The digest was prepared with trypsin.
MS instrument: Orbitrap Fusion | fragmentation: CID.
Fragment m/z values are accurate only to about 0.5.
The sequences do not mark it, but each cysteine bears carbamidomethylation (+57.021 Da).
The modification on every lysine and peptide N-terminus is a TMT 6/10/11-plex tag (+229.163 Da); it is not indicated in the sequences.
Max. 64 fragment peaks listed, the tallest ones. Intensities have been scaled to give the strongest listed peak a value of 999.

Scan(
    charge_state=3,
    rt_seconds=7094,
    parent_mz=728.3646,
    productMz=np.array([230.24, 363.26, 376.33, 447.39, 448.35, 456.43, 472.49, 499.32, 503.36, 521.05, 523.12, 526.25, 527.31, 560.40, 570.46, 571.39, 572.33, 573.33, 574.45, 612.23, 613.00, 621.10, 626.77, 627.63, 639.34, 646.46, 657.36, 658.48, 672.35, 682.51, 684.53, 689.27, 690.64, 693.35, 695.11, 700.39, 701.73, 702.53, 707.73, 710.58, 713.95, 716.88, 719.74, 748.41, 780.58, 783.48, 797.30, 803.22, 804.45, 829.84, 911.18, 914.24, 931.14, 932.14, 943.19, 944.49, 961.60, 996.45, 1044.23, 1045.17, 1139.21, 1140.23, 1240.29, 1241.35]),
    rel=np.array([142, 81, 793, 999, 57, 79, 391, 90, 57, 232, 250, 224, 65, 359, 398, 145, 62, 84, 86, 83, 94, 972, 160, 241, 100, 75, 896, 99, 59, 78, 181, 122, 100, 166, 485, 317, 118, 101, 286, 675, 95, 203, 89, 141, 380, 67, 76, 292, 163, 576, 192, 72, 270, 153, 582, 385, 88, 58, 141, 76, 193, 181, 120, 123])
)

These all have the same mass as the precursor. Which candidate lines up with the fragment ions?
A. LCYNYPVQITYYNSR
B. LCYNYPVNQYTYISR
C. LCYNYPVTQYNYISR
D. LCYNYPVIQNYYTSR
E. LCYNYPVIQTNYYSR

(D)
Looking at matched b and y ions, we get 12 for A, 11 for B, 11 for C, 15 for D and 12 for E.

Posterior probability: 99%
Matched peaks:
mz,ion
363.26,y3
523.12,y8^2
526.25,y4
527.31,y4 13C
570.46,b7^2
621.10,y10^2
626.77,b8^2
689.27,y5
690.64,b9^2
693.35,y11-H2O^2
803.22,y6
829.84,b11^2
911.18,b12^2
914.24,y7-NH3
931.14,y7
932.14,y7 13C
943.19,b5
961.60,b13^2
1044.23,y8
1045.17,y8 13C
1139.21,b7
1240.29,y10